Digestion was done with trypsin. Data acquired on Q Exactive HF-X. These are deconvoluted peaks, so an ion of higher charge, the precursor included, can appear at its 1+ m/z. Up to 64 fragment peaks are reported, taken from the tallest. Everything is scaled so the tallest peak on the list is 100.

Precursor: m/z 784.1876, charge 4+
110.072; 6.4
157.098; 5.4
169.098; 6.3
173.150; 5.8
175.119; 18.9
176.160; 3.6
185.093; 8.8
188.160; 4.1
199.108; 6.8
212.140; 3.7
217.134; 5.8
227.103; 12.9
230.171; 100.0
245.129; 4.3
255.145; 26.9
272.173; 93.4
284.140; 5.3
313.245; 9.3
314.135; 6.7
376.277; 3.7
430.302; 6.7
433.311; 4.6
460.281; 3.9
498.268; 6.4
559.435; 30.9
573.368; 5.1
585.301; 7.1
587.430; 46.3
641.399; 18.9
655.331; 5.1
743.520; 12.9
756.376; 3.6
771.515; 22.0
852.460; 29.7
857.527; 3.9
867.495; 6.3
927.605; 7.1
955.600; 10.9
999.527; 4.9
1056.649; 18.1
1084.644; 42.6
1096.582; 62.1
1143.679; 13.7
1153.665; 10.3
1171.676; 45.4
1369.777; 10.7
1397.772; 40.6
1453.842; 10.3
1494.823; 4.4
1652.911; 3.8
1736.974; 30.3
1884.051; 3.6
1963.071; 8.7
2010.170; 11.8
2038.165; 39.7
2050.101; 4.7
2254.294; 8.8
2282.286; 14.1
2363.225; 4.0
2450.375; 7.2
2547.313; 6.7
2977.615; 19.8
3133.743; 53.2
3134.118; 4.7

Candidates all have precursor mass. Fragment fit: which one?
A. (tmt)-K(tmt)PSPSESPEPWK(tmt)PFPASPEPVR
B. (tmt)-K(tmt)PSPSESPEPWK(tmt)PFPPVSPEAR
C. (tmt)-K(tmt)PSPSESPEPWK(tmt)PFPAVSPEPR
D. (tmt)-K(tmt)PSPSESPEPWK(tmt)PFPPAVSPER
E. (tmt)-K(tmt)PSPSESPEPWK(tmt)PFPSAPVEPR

Candidate C: (tmt)-K(tmt)PSPSESPEPWK(tmt)PFPAVSPEPR.

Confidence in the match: firm, 99%
Fragment ions:
157.098: int PS-CO
169.098: int PA
175.119: y1
185.093: int PS
199.108: int PE-CO
217.134: int PF-CO
227.103: int PE
230.171: cleaved tag
245.129: int PF
255.145: y2-NH3
272.173: y2
284.140: int PW
314.135: int PSE
498.268: y4
559.435: a1
585.301: y5
587.430: b1
641.399: int PWK(tmt)
743.520: a3
771.515: b3
852.460: y8
867.495: int PEPWK(tmt)
927.605: a5
955.600: b5
999.527: y9
1056.649: a6
1084.644: b6
1096.582: y10
1143.679: a7
1153.665: b7-H2O
1171.676: b7
1369.777: a9
1397.772: b9
1453.842: y11
1494.823: b10
1736.974: y13
1963.071: y15
2010.170: a12
2038.165: b12
2050.101: y16
2254.294: a14
2282.286: b14
2363.225: y19
2450.375: b16
2547.313: y21
3133.743: prec